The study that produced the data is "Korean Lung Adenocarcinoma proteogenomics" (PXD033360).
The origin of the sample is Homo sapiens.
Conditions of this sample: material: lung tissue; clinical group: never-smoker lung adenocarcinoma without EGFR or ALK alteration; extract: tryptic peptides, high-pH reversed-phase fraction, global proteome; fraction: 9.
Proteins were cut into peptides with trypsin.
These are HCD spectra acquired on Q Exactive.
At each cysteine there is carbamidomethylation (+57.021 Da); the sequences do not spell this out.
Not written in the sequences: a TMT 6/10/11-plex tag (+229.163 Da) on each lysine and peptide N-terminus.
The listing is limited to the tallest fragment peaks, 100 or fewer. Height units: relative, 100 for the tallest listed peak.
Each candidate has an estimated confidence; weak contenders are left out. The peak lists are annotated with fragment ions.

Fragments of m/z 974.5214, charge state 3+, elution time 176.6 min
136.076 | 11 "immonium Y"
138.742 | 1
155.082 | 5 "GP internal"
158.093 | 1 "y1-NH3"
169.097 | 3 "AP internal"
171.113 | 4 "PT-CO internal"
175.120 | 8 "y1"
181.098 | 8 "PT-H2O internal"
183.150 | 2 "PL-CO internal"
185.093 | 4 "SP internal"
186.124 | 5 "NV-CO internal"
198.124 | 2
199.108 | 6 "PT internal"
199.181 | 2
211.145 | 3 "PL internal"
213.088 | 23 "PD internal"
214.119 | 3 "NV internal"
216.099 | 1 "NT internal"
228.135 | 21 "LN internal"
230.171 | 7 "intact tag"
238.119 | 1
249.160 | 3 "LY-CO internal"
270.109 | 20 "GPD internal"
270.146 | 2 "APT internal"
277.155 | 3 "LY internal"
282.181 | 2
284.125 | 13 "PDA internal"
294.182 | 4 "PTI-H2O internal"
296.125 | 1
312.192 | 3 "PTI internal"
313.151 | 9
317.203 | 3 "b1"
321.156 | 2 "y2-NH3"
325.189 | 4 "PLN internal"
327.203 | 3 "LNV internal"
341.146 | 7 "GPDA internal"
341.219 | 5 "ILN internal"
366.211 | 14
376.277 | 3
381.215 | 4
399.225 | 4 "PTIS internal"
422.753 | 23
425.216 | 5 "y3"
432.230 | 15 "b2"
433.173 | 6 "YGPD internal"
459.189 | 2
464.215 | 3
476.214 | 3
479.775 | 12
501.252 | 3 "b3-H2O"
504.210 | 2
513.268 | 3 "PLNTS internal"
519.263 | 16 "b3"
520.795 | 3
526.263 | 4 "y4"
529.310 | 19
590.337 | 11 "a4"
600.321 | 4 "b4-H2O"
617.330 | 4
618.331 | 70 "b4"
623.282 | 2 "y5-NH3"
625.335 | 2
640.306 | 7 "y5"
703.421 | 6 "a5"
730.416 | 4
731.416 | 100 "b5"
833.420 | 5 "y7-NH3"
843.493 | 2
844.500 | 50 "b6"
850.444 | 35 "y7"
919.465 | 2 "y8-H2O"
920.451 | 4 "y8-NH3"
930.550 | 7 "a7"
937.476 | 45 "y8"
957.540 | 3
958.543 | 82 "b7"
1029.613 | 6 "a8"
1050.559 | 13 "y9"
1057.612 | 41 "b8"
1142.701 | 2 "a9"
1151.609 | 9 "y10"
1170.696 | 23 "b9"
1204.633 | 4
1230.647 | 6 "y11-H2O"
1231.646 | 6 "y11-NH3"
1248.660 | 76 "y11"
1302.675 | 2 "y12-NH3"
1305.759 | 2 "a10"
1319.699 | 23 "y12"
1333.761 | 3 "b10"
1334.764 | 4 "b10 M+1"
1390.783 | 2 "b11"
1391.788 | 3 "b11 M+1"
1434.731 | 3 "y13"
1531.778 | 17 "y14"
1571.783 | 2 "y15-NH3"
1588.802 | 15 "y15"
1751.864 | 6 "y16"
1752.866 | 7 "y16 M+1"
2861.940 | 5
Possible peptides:
- SDSVILNVLYGPDAPTISPLNTSYR, probability 0.99
PTMs: only the fixed ones | Chemical formula: C128[13C]4H210N31[15N]O42 | Backbone bonds with an ion: 22 of 24 | Protein: Cell adhesion molecule CEACAM5 (CEACAM5, P06731) | Residues: 226-250 | Species: Homo sapiens | Observed mass: 2920.542 Da | Residues the ladder does not order: P19-L20, S23-Y24